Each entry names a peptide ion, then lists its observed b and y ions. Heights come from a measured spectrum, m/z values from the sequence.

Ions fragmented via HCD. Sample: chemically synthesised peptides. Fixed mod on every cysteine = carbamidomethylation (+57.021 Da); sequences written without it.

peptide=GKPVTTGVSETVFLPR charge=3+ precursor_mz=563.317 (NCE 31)
175.119=5% "y1";
186.124=19% "b2";
242.150=1% "b5^2";
266.666=2% "y4^2";
272.172=21% "y2";
283.176=1% "b3";
316.200=3% "y5^2";
321.184=1% "b7^2";
366.724=1% "y6^2";
370.719=1% "b8^2";
382.245=3% "b4";
385.256=21% "y3";
414.235=1% "b9^2";
478.756=1% "b10^2";
483.293=2% "b5";
529.280=2% "b11^2";
532.324=100% "y4";
578.814=1% "b12^2";
584.340=1% "b6";
603.330=1% "y11^2";
631.393=24% "y5";
641.362=6% "b7";
732.440=20% "y6";
740.430=8% "b8";
751.914=1% "y14^2";
827.462=3% "b9";
861.483=4% "y7";
948.515=6% "y8";
956.505=4% "b10";
1057.552=5% "b11";
1104.605=1% "y10";
1156.621=1% "b12";
1205.652=1% "y11";
1306.700=1% "y12"

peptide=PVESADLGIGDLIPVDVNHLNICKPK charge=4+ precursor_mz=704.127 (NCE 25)
147.113=1% "y1";
197.128=1% "b2";
244.166=2% "y2";
326.171=1% "b3";
372.261=1% "y3";
413.203=1% "b4";
436.755=1% "y7^2";
484.240=1% "b5";
511.945=20% "y13^3";
532.291=1% "y4";
549.640=3% "y14^3";
562.306=1% "y9^2";
599.267=3% "b6";
611.840=1% "y10^2";
645.375=1% "y5";
669.353=2% "y11^2";
682.379=1% "y18^3";
701.386=1% "y19^3";
712.351=3% "b7";
718.888=2% "y12^2";
739.080=1% "y20^3";
759.418=2% "y6";
767.414=100% "y13^2";
769.373=16% "b8";
823.956=11% "y14^2";
872.502=1% "y7";
880.498=3% "y15^2";
882.457=3% "b9";
938.011=4% "y16^2";
966.522=11% "y17^2";
1009.561=1% "y8";
1023.064=1% "y18^2";
1051.575=1% "y19^2";
1054.505=12% "b11";
1123.604=1% "y9";
1167.589=8% "b12";
1280.673=1% "b13";
1533.821=1% "y13"

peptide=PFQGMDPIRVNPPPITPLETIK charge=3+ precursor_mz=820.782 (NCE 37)
147.113=57% "y1";
245.128=100% "b2";
260.197=31% "y2";
361.245=49% "y3";
373.187=43% "b3";
430.208=16% "b4";
490.287=24% "y4";
506.308=21% "y9^2";
521.761=7% "b9^2";
561.249=4% "b5";
571.295=5% "b10^2";
603.361=6% "y11^2";
603.371=6% "y5";
628.316=23% "b11^2";
676.276=16% "b6";
676.843=15% "b12^2";
700.424=72% "y6";
725.369=8% "b13^2";
773.329=2% "b7";
773.895=3% "b14^2";
787.967=3% "y14^2";
801.472=24% "y7";
893.035=28% "y16^2";
914.556=6% "y8";
950.549=3% "y17^2";
1011.608=20% "y9";
1044.580=14% "y19^2";
1108.661=31% "y10";
1141.582=4% "b10";
1182.143=4% "y21^2";
1205.714=24% "y11";
1255.625=26% "b11"

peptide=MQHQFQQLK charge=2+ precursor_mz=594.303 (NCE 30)
147.113=37% "y1";
260.106=22% "b2";
260.197=13% "y2";
397.165=11% "b3";
464.754=100% "y7^2";
525.224=7% "b4";
663.382=34% "y5";
791.441=28% "y6";
928.500=60% "y7"

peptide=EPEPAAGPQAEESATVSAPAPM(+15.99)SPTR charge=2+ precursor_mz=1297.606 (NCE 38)
175.119=12% "y1";
227.103=100% "b2";
276.167=1% "y2";
356.145=8% "b3";
373.219=29% "y3";
453.198=3% "b4";
460.251=20% "y4";
524.235=3% "b5";
595.272=6% "b6";
607.287=3% "y5";
651.330=1% "y13^2";
652.294=5% "b7";
704.340=28% "y6";
775.377=4% "y7";
859.407=1% "y17^2";
872.429=35% "y8";
877.405=2% "b9";
943.467=10% "y9";
948.442=3% "b10";
1030.499=18% "y10";
1077.485=1% "b11";
1129.567=6% "y11";
1230.615=8% "y12";
1301.652=5% "y13";
1388.684=6% "y14";
1517.726=5% "y15";
1646.769=4% "y16";
1717.806=3% "y17";
1942.917=1% "y19";
1999.939=1% "y20"